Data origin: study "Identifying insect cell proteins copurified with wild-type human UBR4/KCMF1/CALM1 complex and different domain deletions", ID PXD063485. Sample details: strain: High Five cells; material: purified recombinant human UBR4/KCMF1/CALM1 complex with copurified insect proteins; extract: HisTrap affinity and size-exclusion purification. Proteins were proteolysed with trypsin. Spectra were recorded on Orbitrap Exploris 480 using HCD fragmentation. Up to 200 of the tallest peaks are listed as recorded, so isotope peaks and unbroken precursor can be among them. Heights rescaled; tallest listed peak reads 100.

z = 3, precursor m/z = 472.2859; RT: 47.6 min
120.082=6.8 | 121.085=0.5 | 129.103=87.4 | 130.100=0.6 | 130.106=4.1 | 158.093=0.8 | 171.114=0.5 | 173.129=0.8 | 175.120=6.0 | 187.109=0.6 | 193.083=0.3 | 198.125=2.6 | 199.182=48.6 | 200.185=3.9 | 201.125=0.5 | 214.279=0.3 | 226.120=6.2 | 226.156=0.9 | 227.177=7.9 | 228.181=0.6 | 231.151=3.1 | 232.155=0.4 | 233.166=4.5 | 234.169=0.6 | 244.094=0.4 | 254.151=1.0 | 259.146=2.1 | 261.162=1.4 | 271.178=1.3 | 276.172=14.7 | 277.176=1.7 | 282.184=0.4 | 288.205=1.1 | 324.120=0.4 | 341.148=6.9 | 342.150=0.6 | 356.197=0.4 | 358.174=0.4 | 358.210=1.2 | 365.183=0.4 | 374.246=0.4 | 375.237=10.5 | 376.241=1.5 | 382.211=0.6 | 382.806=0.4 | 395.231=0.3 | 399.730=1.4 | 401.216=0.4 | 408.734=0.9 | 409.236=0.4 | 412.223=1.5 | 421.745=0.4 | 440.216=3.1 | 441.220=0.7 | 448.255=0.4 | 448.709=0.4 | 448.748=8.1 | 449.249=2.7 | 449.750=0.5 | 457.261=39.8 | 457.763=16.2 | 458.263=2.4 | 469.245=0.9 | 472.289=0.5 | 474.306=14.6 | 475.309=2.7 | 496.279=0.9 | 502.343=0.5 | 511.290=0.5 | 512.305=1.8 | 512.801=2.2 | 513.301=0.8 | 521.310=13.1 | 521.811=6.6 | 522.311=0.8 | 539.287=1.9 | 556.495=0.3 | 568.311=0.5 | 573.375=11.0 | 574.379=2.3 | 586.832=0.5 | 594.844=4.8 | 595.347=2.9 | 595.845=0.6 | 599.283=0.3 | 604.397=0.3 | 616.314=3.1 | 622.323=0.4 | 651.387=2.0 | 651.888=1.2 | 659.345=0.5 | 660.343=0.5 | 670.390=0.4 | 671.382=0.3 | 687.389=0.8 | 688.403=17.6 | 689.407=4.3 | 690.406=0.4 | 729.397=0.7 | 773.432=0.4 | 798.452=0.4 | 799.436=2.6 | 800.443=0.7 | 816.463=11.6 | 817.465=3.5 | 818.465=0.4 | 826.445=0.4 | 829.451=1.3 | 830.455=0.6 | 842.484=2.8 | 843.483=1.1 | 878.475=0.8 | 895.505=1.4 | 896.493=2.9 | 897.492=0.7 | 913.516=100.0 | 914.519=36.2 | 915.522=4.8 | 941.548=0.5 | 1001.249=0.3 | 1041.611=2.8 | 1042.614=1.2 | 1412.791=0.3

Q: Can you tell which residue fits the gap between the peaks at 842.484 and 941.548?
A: The spacing comes out at 99.064. That corresponds to valine (V), residue mass 99.068.

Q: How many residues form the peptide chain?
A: A total of 12 residues.

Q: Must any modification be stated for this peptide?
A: Nope.

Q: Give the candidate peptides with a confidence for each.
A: LIFKPQDVVSIR
Estimated confidence: 0.99
Other possibilities: none

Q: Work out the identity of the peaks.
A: imm(F) (120.082), imm(F) iso1 (121.085), y1-NH3+ (158.093), int SI-CO (173.129), y1+ (175.120), int VS (187.109), int PQ-CO (198.125), a2+ (199.182), a2+ iso1 (200.185), int SI (201.125), int PQ (226.120), int KP (226.156), b2+ (227.177), b2+ iso1 (228.181), int IF-CO (233.166), int IF-CO iso1 (234.169), int QD (244.094), int IF (261.162), y2-NH3+ (271.178), int FK (276.172), int FK iso1 (277.176), y2+ (288.205), int PQD (341.148), int PQD iso1 (342.150), y3-NH3+ (358.210), b3+ (374.246), y3+ (375.237), y3+ iso1 (376.241), y7-H2O++ (399.730), y7++ (408.734), y7++ iso1 (409.236), b7++ (421.745), int PQDV (440.216), int PQDV iso1 (441.220), y8-H2O++ (448.255), y8-NH3++ (448.748), y8-NH3++ iso1 (449.249), y8-NH3++ iso2 (449.750), y8++ (457.261), y8++ iso1 (457.763), y8++ iso2 (458.263), int KPQD (469.245), precursor+++ (472.289), y4+ (474.306), y4+ iso1 (475.309), b4+ (502.343), b9-NH3++ (512.305), y9-NH3++ (512.801), y9-NH3++ iso1 (513.301), y9++ (521.310), y9++ iso1 (521.811), y9++ iso2 (522.311), int PQDVV (539.287), y5+ (573.375), y5+ iso1 (574.379), y10++ (594.844), y10++ iso1 (595.347), y10++ iso2 (595.845), y11++ (651.387), y11++ iso1 (651.888), y6-H2O+ (670.390), y6-NH3+ (671.382), y6+ (688.403), y6+ iso1 (689.407), y6+ iso2 (690.406), y7-H2O+ (798.452), y7-NH3+ (799.436), y7-NH3+ iso1 (800.443), y7+ (816.463), y7+ iso1 (817.465), y7+ iso2 (818.465), b7+ (842.484), b7+ iso1 (843.483), y8-H2O+ (895.505), y8-NH3+ (896.493), y8-NH3+ iso1 (897.492), y8+ (913.516), y8+ iso1 (914.519), y8+ iso2 (915.522), b8+ (941.548), y9+ (1041.611), y9+ iso1 (1042.614)

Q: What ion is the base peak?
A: Peak at m/z 913.516, assigned y8+: the last 8 residues (PQDVVSIR), charge 1+.

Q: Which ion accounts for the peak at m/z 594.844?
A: The peak at m/z 594.844 belongs to y10++, i.e. the last 10 residues (FKPQDVVSIR), charge 2+.